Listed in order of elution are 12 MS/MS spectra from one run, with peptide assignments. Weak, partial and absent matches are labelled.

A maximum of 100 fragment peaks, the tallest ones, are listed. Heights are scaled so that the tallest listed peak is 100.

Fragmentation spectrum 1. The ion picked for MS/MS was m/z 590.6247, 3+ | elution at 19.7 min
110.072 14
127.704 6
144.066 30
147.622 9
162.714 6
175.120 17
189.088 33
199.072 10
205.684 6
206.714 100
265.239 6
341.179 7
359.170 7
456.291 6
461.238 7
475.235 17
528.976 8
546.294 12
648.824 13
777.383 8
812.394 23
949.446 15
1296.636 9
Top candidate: DTSGLTFVHGEHEGKR (90%)
Error: +1.7 ppm
Explained intensity: 43%
Organism: Pyrococcus furiosus
Ions assigned:
ion	m/z
imm. H	110.072
y1	175.120
a2	189.088
b2-H2O	199.072
y8^2+	475.235
y11^2+	648.824
y14^2+	777.383
y7	812.394
y8	949.446
y11	1296.636

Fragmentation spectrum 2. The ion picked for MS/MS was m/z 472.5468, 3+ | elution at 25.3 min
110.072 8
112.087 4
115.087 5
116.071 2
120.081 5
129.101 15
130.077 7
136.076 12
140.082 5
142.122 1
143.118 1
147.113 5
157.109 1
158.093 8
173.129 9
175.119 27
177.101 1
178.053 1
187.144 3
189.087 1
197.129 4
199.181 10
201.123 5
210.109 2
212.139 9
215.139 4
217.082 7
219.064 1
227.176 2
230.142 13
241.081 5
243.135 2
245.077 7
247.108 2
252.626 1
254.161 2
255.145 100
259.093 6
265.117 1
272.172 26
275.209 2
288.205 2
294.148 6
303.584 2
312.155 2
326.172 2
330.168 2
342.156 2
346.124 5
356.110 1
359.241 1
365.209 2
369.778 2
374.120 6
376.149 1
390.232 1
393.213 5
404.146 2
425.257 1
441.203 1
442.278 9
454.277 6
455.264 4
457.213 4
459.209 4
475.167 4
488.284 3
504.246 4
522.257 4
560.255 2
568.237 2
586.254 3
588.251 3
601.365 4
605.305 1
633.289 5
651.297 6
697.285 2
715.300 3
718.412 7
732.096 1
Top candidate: LTDEEIEEYM[+15.9949]K (90%)
Error: +0.8 ppm
Explained intensity: 20%
Ions assigned:
ion	m/z
y1-H2O	129.101
imm. Y	136.076
y1	147.113
a2	187.144
b2-H2O	197.129
b2	215.139
y2	294.148
b3-H2O	312.155
b3	330.168
y3-CH4SO	393.213
b4-H2O	441.203
y3	457.213
b4	459.209
y4-CH4SO	522.257
a5	560.255
y4	586.254
b5	588.251
y5-CH4SO	651.297
y5-H2O	697.285
y5	715.300

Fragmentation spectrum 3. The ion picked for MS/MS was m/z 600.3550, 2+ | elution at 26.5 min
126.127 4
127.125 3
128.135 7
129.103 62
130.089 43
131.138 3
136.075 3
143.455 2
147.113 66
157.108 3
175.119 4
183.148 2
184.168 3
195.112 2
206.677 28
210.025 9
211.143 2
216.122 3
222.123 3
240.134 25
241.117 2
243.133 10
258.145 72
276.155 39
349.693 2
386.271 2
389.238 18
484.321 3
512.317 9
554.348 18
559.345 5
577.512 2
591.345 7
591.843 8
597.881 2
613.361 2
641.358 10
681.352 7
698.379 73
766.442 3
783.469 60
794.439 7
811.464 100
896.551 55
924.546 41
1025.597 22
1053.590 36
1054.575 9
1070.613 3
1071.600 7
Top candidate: RLLEEGIIEK (99%)
Error: +2.8 ppm
Explained intensity: 79%
Organism: Pyrococcus furiosus
Ions assigned:
ion	m/z
y1-H2O	129.103
y1	147.113
int(LE)	243.133
y2-H2O	258.145
y2	276.155
b6^2+	349.693
y3	389.238
a4	484.321
b4	512.317
y5	559.345
p-H2O^2+	591.345
p-NH3^2+	591.843
a5	613.361
b5	641.358
b6-NH3	681.352
b6	698.379
a7	783.469
b7-NH3	794.439
b7	811.464
a8	896.551
b8	924.546
a9	1025.597
b9	1053.590

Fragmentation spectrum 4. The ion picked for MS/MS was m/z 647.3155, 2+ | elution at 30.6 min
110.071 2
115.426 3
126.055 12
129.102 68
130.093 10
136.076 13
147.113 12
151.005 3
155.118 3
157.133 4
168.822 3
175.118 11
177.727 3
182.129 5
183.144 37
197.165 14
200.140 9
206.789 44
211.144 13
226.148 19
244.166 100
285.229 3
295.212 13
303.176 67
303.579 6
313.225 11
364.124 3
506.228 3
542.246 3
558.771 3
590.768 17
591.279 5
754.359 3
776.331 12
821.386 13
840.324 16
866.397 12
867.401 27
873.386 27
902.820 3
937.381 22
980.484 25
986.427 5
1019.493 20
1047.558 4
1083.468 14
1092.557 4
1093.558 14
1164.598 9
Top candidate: IPPTM[+15.9949]FTMDPK (80%); or IPPTMFTM[+15.9949]DPK (20%)
Organism: Pyrococcus furiosus
Ions assigned, assuming the first:
ion	m/z
y1-H2O	129.102
y1	147.113
b2	211.144
y2	244.166
y9^2+	542.246
y10-CH4SO^2+	558.771
y10^2+	590.768
y5	591.279
y7-CH4SO	821.386
y8	986.427

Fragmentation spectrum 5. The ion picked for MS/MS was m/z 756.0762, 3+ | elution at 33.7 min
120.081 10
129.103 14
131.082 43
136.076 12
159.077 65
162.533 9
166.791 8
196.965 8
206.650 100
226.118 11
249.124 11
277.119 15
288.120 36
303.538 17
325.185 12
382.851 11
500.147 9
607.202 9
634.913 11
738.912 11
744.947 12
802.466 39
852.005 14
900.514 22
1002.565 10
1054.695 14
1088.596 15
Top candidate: SAEFEVDGYTLIVRPKKADK (90%)
Error: +2.8 ppm
Explained intensity: 51%
Organism: Pyrococcus furiosus
Ions assigned:
ion	m/z
imm. F	120.081
y1-H2O	129.103
a2	131.082
imm. Y	136.076
b2	159.077
int(EF-CO)	249.124
int(EF)	277.119
b3	288.120
y11^2+	634.913
y13^2+	744.947
y14^2+	802.466
y15^2+	852.005

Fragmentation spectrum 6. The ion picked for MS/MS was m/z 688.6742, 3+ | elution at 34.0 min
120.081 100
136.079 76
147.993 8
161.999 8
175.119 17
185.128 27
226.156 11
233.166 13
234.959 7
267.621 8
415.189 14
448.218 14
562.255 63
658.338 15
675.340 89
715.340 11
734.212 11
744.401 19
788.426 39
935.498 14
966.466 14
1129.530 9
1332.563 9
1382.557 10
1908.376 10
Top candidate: LGEDPKDPGGYFIINGSER (90%)
Error: +2.3 ppm
Explained intensity: 62%
Organism: Pyrococcus furiosus
Ions assigned:
ion	m/z
imm. F	120.081
y1	175.119
int(PK)	226.156
b4	415.189
y4	448.218
y5	562.255
y6	675.340
y7	788.426
y8	935.498
b10	966.466
b11	1129.530

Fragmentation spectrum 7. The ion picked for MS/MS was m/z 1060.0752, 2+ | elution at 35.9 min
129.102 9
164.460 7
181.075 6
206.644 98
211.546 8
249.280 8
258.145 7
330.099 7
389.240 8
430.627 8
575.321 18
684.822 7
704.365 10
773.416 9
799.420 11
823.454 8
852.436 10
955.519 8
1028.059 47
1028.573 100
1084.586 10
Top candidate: IGLTM[+15.9949]RQPGLGKFEWIEK (60%)
Ions assigned:
ion	m/z
y1-H2O	129.102
y2-H2O	258.145
y3	389.240
y4	575.321
y5	704.365
b7-NH3	799.420

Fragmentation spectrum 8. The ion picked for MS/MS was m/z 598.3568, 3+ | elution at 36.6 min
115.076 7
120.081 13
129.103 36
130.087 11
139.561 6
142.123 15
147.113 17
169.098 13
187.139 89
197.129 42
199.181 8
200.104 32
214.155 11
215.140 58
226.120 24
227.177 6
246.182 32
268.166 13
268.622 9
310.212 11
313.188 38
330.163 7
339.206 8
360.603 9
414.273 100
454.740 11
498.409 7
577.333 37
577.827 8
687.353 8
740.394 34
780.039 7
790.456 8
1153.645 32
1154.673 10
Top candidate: ITLAQLPQIKASDPAVK (90%)
Error: +1.5 ppm
Explained intensity: 61%
Organism: Pyrococcus furiosus
Ions assigned:
ion	m/z
y1-H2O	129.103
y1-NH3	130.087
y1	147.113
int(PA)	169.098
b2-H2O	197.129
int(AQ)	200.104
b2	215.140
int(PQ)	226.120
y2	246.182
int(PAV)	268.166
b3-H2O	310.212
int(LAQ)	313.188
int(QLP)	339.206
y4	414.273
y11^2+	577.333

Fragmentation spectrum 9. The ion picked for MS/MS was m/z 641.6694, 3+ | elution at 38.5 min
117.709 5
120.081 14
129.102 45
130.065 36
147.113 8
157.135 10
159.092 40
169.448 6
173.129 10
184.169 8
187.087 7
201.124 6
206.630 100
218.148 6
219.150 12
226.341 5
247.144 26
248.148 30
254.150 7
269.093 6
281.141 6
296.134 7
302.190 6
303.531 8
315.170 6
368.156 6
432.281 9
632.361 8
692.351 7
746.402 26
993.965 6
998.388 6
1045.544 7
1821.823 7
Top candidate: AKDYITWGEINAETLAK (99%)
Error: +4.1 ppm
Explained intensity: 33%
Organism: Pyrococcus furiosus
Ions assigned:
ion	m/z
y1-H2O	129.102
y1	147.113
imm. W	159.092
y2-NH3	201.124
y2	218.148
b3	315.170
y4	432.281
y6	632.361
b6	692.351
y7	746.402
y10	1045.544

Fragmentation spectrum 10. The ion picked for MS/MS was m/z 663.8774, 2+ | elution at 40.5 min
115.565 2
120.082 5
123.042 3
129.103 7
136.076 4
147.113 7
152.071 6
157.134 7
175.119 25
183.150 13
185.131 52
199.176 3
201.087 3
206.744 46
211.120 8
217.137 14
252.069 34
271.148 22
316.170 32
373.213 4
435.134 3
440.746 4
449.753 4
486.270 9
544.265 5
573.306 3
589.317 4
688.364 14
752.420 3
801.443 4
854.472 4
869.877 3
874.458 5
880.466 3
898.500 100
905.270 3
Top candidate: LAMIPLTTPVDR (99%)
Error: +1.9 ppm
Explained intensity: 54%
Organism: Pyrococcus furiosus
Ions assigned:
ion	m/z
a2	157.134
y1	175.119
b2	185.131
b3	316.170
y8-H2O^2+	440.746
y8^2+	449.753
y4	486.270
y6	688.364
y7	801.443
y8	898.500

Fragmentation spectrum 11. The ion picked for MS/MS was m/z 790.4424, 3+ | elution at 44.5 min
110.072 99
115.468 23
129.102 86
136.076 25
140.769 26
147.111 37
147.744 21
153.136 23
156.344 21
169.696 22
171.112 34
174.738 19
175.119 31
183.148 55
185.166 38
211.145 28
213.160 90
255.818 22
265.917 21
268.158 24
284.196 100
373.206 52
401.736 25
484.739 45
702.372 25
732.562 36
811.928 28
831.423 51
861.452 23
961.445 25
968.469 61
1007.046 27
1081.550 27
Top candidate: LVAVQHVSNALGVIHEVEELGR (90%)
Error: +8.0 ppm
Explained intensity: 51%
Organism: Pyrococcus furiosus
Ions assigned:
ion	m/z
imm. H	110.072
int(VA)	171.112
y1	175.119
a2	185.166
b2	213.160
b3	284.196
y8^2+	484.739
y6	702.372
y15^2+	811.928
y7	831.423
y16^2+	861.452
y8	968.469
y9	1081.550

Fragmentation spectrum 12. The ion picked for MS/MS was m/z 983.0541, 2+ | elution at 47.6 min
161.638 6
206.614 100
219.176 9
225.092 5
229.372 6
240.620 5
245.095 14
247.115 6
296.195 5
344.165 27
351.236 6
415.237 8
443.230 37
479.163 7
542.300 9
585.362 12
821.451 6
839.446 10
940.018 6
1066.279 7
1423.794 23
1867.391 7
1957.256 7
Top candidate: M[+15.9949]PVVVPPTLTDLTPIVEK (90%)
Error: +1.7 ppm
Explained intensity: 41%
Organism: Pyrococcus furiosus
Ions assigned:
ion	m/z
b2	245.095
int(PVV)	296.195
b3	344.165
a4	415.237
b4	443.230
b5	542.300
y5	585.362
y13	1423.794

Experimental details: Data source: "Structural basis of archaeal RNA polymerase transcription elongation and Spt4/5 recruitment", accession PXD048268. The sample material stems from Pyrococcus furiosus. Structure-function study of archaeal RNA polymerase and Spt4/5 in Pyrococcus furiosus. Affinity purification-mass spectrometry compared His-tagged RNA polymerase (rpoD-tagged strain) pulldowns with a His-tag-only control strain to identify interacting proteins, four replicates each. Conditions of this sample: material: His-tag affinity eluate from cell lysate; genotype: His-tagged rpoD (RNA polymerase subunit D); treatment: pulldown bait: His-tagged RNA polymerase; time: 12 hours growth; medium: half-strength SME with yeast extract, peptone, pyruvate; setting: 95 °C, anaerobic. Protein digestion was performed with trypsin. The measurements were made on Q Exactive HF.